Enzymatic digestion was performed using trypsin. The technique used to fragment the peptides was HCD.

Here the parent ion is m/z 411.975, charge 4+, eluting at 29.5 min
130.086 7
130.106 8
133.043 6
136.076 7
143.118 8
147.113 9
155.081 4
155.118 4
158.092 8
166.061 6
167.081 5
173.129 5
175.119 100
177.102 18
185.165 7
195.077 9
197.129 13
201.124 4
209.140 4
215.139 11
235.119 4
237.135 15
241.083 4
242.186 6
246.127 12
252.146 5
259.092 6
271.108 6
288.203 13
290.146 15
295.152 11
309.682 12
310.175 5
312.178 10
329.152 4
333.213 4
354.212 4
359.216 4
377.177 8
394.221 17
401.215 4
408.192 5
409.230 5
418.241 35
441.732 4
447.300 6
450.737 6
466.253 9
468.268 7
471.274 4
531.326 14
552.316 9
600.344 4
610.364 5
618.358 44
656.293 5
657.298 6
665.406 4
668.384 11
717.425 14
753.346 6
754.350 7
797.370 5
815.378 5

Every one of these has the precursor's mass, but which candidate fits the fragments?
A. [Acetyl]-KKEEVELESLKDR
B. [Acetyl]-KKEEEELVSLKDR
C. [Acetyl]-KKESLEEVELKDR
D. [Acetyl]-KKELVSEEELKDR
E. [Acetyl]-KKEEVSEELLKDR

Answer: B

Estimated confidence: 0.99
Assigned peaks: a1 143.118, y1-17 158.092, int SL-28 173.129, y1 175.119, int SL 201.124, int EE-18 241.083, int LK 242.186, int EE 259.092, y2 290.146, y5(2+) 309.682, y6(2+) 359.216, y3-17 401.215, b6(2+) 408.192, y3 418.241, y8-18(2+) 471.274, y4 531.326, y5-18 600.344, y5 618.358, y6 717.425, b6-18 797.370, b6 815.378